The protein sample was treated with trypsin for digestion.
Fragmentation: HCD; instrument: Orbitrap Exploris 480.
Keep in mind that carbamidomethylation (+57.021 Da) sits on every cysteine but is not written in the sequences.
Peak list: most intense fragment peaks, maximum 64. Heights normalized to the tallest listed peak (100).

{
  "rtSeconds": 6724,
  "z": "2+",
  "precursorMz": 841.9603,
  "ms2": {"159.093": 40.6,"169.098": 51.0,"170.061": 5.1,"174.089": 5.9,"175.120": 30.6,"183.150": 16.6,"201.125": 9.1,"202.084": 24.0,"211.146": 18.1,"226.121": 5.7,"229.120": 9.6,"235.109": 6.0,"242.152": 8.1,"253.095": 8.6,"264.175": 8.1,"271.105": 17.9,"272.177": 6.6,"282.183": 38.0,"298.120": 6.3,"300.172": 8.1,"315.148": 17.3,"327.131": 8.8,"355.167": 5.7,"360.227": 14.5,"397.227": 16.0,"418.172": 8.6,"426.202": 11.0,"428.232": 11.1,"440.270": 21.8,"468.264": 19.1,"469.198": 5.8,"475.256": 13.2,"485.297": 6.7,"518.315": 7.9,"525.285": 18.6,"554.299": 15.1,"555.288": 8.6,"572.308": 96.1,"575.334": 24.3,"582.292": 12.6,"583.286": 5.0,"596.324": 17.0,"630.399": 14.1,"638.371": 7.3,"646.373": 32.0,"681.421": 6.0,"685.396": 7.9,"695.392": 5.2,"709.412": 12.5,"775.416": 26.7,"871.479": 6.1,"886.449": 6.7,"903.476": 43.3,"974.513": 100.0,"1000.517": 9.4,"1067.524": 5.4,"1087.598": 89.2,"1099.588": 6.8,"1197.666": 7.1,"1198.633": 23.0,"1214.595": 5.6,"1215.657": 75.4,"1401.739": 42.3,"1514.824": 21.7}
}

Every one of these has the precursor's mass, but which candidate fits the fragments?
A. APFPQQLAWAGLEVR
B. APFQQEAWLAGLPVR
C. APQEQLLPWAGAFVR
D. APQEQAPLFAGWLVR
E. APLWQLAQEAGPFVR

E fits best.

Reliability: 99%
Fragment annotation: 159.093 (Imm-W); 169.098 (b2); 175.120 (y1); 183.150 (internal-PL-CO); 211.146 (internal-PL); 226.121 (internal-AGP); 242.152 (internal-QL); 264.175 (b3-H2O); 272.177 (internal-LW-CO); 282.183 (b3); 300.172 (internal-LW); 315.148 (internal-WQ); 397.227 (internal-PLW); 428.232 (internal-LWQ); 440.270 (a4); 468.264 (b4); 518.315 (y4); 525.285 (internal-PLWQ); 575.334 (y5); 596.324 (b5); 638.371 (internal-PLWQL); 646.373 (y6); 709.412 (b6); 775.416 (y7); 886.449 (y8-NH3); 903.476 (y8); 974.513 (y9); 1087.598 (y10); 1198.633 (y11-NH3); 1215.657 (y11); 1401.739 (y12); 1514.824 (y13)